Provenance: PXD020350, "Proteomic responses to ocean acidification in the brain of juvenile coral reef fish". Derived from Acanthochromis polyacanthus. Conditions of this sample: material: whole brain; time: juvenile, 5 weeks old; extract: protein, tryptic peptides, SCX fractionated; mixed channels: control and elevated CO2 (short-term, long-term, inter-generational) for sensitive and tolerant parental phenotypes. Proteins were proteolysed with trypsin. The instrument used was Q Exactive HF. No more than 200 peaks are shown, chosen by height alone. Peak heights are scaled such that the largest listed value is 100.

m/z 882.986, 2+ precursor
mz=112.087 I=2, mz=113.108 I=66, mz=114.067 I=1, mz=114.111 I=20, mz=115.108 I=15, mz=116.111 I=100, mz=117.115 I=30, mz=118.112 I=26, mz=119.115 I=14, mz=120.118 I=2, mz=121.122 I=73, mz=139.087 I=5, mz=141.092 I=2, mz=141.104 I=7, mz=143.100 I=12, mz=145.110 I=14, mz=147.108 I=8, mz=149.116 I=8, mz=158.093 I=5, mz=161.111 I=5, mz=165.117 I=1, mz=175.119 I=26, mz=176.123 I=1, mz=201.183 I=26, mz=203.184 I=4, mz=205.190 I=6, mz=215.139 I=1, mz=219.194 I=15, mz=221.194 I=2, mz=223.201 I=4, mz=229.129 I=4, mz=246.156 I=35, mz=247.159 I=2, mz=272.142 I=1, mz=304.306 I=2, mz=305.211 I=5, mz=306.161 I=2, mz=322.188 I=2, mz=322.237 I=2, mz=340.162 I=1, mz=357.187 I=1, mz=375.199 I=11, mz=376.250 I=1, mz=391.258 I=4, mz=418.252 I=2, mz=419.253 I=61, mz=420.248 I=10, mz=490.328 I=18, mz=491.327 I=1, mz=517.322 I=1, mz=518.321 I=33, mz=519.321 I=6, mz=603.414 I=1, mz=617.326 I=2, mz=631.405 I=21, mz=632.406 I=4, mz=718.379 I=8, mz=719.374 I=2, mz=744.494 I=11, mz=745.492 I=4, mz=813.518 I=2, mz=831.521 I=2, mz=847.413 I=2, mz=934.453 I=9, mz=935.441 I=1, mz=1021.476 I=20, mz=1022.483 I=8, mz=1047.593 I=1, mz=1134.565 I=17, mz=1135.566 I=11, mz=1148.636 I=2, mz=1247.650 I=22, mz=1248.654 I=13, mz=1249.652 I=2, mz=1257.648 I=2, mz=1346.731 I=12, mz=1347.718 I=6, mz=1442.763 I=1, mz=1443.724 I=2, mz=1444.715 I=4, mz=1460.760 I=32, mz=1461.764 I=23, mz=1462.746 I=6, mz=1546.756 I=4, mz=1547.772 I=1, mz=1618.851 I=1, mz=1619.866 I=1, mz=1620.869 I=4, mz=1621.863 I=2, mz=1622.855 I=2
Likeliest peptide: [+304.2054]-NVLLSSETLEEAR (secure)
Mods: an iTRAQ 8-plex tag on the N-terminus | Calculated monoisotopic mass: 1763.9572 Da | Explained intensity: 75% | Measured neutral mass: 1763.957 Da
Labelled peaks: 112.087 imm R-NH3; 113.108 reporter; 114.111 reporter; 115.108 reporter; 116.111 reporter; 117.115 reporter; 118.112 reporter; 119.115 reporter; 120.118 reporter; 121.122 reporter; 158.093 y1-NH3; 175.119 y1; 176.123 y1 M+1; 215.139 int. TL; 229.129 y2-NH3; 246.156 y2; 247.159 y2 M+1; 305.211 whole tag; 357.187 y3-H2O; 375.199 y3; 391.258 a1; 419.253 b1; 490.328 a2; 491.327 a2 M+1; 518.321 b2; 519.321 b2 M+1; 603.414 a3; 617.326 y5; 631.405 b3; 632.406 b3 M+1; 718.379 y6; 744.494 b4; 745.492 b4 M+1; 813.518 b5-H2O; 831.521 b5; 847.413 y7; 934.453 y8; 1021.476 y9; 1022.483 y9 M+1; 1047.593 b7; 1134.565 y10; 1135.566 y10 M+1; 1148.636 b8; 1247.650 y11; 1248.654 y11 M+1; 1249.652 y11 M+2; 1346.731 y12